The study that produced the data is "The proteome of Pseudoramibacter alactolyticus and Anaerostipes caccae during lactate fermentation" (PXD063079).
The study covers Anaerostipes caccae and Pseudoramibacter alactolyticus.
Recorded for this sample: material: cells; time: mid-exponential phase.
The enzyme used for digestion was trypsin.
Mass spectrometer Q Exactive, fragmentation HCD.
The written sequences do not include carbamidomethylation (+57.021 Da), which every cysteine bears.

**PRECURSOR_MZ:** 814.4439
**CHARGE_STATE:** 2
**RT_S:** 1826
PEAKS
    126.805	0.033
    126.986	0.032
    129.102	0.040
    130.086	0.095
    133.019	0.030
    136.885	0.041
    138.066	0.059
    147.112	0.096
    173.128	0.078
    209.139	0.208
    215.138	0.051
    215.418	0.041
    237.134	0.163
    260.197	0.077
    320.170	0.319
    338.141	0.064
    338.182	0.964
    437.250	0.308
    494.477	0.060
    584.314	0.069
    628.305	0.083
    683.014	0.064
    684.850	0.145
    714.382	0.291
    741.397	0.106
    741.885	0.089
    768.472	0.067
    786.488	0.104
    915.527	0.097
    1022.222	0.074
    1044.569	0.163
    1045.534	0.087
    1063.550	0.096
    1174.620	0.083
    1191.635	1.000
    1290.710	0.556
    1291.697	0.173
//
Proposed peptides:
1. SLHVFEEQRELLK 99%
Modified residues: none; Chemical formula: C73H118N20O22; Monoisotopic mass: 1626.8730 Da; Explained intensity: 84%; Cleavages seen: 9 of 12; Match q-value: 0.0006; Species: Pseudoramibacter alactolyticus; Precursor neutral mass: 1626.873 Da
Fragment ions: {"y1+": 147.112, "y2+": 260.197, "y6+": 786.488, "y7+": 915.527, "y8+": 1044.569, "y9+": 1191.635, "y10+": 1290.710, "y11++": 714.382, "b3+": 338.182, "b4+": 437.250, "b5+": 584.314, "b10++": 628.305, "b11++": 684.850, "b12++": 741.397, "y1-H2O+": 129.102, "y1-NH3+": 130.086, "y6-H2O+": 768.472, "y9-NH3+": 1174.620, "b3-H2O+": 320.170, "a2+": 173.128, "int HV-CO": 209.139, "int HV": 237.134}